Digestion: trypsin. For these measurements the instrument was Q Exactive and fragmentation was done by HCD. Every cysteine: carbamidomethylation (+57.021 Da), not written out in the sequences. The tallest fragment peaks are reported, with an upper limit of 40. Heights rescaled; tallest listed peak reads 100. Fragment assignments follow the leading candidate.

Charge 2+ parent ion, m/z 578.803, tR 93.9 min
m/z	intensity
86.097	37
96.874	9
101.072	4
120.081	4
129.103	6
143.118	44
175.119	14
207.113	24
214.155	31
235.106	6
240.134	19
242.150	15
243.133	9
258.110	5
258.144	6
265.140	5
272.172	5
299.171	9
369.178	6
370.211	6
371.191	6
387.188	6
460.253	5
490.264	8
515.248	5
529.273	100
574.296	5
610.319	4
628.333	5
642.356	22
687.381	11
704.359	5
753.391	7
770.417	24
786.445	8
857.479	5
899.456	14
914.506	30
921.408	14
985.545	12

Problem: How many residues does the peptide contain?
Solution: Length: 11 residues.

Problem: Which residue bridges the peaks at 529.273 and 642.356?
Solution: They sit 113.083 apart, and that matches leucine or isoleucine (L/I) (residue mass 113.084).

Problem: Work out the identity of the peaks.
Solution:
m/z 175.119: y1
m/z 529.273: y5
m/z 265.140: y5(2+)
m/z 642.356: y6
m/z 770.417: y7
m/z 899.456: y8
m/z 258.144: b3
m/z 387.188: b4
m/z 515.248: b5
m/z 628.333: b6
m/z 753.391: y7-17
m/z 240.134: b3-18
m/z 369.178: b4-18
m/z 610.319: b6-18
m/z 214.155: int(QI-28)
m/z 242.150: int(QI)
m/z 243.133: int(LE)
m/z 258.110: int(EQ)
m/z 371.191: int(LEQ)
m/z 86.097: imm. L/I
m/z 101.072: imm. Q

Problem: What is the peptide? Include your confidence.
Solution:
1. GSLEQIPAADR	confident, 99%